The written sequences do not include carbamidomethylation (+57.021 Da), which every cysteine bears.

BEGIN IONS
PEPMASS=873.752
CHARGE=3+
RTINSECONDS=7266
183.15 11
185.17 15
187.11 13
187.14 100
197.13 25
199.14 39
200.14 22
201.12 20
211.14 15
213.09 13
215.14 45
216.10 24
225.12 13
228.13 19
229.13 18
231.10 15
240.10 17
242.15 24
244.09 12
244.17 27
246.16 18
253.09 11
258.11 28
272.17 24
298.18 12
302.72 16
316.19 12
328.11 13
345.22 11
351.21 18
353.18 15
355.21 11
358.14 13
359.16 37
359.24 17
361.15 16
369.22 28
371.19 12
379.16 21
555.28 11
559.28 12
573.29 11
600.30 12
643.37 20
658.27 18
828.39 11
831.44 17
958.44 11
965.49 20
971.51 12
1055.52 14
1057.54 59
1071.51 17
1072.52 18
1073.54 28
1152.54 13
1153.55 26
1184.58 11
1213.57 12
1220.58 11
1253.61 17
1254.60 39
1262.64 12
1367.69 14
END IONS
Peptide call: TITEQIQEVENNM(+31.99)PETSHFLAR
Assignment confidence: 0.40
Assigned peaks: a2 187.14 | y9 1057.54 | b2 215.14 | internal TEQ 359.16 | b10-H2O 1153.55 | b2-H2O 197.13 | y5 643.37 | y2 246.16 | y2-NH3 229.13 | y3 359.24 | y7 831.44 | internal EQI-H2O 353.18 | internal ENN 358.14 | y19²⁺ 1152.54 | b3-H2O 298.18 | b3 316.19 | internal EQI 371.19 | b5 573.29 | b5-H2O 555.28 | y10 1220.58 | y16-H2O²⁺ 958.44

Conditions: Organisms in this study: Caenorhabditis elegans and Homo sapiens. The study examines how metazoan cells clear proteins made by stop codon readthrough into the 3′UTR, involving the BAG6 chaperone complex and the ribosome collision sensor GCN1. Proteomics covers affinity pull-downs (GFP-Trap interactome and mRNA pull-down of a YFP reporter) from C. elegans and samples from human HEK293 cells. Digested with trypsin. Setup: Q Exactive HF, HCD.